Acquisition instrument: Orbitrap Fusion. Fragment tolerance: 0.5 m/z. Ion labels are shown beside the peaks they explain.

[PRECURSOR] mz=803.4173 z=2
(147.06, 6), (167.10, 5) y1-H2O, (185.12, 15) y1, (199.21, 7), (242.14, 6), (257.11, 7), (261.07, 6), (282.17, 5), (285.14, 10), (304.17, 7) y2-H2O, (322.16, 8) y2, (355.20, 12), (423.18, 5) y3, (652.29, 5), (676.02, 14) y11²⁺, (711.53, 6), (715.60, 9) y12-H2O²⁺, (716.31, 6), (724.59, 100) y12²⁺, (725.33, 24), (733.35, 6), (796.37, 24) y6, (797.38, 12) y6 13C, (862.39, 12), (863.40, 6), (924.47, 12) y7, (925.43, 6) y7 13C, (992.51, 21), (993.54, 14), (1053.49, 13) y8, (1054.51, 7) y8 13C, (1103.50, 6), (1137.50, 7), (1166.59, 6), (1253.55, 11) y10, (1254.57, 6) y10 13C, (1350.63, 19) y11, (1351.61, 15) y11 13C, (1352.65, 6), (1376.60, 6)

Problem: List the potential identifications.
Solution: ASPPSLEQPYLTHR[Label:13C(6)15N(4)], probability 0.99